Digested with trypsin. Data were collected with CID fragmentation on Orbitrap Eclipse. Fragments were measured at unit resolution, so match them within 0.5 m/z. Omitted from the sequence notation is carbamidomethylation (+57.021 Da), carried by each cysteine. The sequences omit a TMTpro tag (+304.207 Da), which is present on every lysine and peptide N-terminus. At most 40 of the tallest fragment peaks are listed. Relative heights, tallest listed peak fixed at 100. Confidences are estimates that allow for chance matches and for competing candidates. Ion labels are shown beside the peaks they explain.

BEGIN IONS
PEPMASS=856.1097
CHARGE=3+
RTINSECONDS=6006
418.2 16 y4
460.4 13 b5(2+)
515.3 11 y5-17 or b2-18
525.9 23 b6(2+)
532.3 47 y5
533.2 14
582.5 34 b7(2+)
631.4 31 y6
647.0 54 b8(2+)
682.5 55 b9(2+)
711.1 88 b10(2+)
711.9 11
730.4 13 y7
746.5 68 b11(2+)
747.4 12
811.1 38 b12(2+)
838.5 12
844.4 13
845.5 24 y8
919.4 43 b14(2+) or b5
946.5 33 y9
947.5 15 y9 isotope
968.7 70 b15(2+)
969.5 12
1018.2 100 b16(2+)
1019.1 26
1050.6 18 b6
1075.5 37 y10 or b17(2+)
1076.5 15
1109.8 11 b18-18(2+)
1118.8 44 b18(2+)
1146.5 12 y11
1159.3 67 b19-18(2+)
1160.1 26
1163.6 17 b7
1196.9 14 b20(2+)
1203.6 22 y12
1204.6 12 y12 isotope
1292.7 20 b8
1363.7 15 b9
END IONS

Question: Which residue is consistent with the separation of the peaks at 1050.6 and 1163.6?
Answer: The difference is 113.0, which corresponds to leucine or isoleucine (L/I), residue mass 113.1.

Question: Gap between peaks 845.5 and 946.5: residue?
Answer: The peaks are 101.0 apart, matching threonine (T) with residue mass 101.0.

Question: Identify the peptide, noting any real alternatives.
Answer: DITWVMLEAGAETDVVNSVGR (confidence 0.99)

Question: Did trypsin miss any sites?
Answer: No, none.

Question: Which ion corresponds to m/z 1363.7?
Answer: mz=1363.7; ion=b9; description=the first 9 residues (DITWVMLEA), charge 1+

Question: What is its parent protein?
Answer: Ankyrin repeat and MYND domain-containing protein 2 (ANKMY2, Q8IV38), residues 94 to 114.